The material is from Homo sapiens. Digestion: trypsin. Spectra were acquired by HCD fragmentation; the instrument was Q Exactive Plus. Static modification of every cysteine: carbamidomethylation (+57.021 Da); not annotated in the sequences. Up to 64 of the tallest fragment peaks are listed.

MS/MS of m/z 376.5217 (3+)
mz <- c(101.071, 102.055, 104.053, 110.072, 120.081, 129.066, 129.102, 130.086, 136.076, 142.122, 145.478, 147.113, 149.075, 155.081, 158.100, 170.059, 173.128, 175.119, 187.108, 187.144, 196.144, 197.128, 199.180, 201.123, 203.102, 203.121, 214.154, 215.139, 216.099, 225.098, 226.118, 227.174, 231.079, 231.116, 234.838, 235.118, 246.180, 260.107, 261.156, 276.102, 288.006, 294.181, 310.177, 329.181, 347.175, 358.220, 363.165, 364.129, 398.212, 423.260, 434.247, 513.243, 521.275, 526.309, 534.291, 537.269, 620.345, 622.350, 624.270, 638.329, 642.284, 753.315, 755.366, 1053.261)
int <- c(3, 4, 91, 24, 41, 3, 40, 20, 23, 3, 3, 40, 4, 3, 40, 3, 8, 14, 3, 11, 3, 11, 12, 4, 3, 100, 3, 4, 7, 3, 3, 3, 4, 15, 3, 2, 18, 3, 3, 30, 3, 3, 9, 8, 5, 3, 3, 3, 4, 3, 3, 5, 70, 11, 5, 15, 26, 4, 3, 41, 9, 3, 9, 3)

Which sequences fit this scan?
MQILEDHNK - 98%

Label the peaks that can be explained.
101.071 → imm(Q)
102.055 → imm(E)
104.053 → imm(M)
110.072 → imm(H)
129.102 → y1-H2O
130.086 → y1-NH3
147.113 → y1
260.107 → b2
261.156 → y2
398.212 → y3
513.243 → y4
624.270 → y5-H2O
642.284 → y5
755.366 → y6

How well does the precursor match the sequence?
Error -0.7 ppm vs. calculated m/z 376.5220.

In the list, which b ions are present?
b2.

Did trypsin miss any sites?
No site was missed.